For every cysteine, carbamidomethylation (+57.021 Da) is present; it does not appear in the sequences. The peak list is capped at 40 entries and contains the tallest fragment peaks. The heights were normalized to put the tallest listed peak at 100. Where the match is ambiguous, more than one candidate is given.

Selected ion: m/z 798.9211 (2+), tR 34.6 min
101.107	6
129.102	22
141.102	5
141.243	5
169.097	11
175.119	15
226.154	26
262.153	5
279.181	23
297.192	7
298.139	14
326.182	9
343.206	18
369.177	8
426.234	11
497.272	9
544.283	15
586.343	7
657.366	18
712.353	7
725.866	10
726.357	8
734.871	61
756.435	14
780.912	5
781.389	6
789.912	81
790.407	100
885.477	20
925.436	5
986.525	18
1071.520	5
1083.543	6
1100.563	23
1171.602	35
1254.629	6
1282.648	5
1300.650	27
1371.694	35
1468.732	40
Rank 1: KPAEANTEVLSNPAR (firm)
Mass error: +0.6 ppm
Cleavages seen: 12 of 14
Source protein: 26S proteasome non-ATPase regulatory subunit 1 homolog (AXG93_2458s1040, A0A176VH78)
Position in protein: 1003-1017
Taxon: Marchantia polymorpha
Precursor neutral mass: 1595.828 Da
Order not fixed by the main ion series: S11-N12, P13-A14
Peak identities: {"y1 +R": 175.119, "y3 +PA": 343.206, "y5 +SN": 544.283, "y6 +L": 657.366, "y7 +V": 756.435, "y8 +E": 885.477, "y9 +T": 986.525, "y10 +N": 1100.563, "y11 +A": 1171.602, "y12 +E": 1300.650, "y13 +A": 1371.694, "y14 +P": 1468.732, "y14^2+": 734.871, "b2 +KP": 226.154, "b3 +A": 297.192, "b4 +E": 426.234, "b5 +A": 497.272, "b12": 1254.629, "y3-NH3": 326.182, "y10-NH3": 1083.543, "y14-H2O^2+": 725.866, "y14-NH3^2+": 726.357, "b3-H2O": 279.181, "a1": 101.107, "precursor-H2O^2+": 789.912, "precursor-NH3^2+": 790.407, "int PA-CO": 141.102, "int PA": 169.097, "int PAE": 298.139, "int PAEA": 369.177}

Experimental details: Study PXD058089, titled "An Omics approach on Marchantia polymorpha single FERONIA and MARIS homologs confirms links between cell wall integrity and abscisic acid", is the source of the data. Origin (species): Marchantia polymorpha. Thalli with rhizoids ground, urea/DTT extraction, chloroform-methanol precipitation, trypsin digest; pooled library SCX StageTip fractionation; EASY-nLC 1200 C18 nanoLC, Q Exactive Plus, data-dependent Top15 HCD. Peptides were produced with trypsin as the protease. The instrument was Q Exactive Plus, and the fragmentation method was HCD.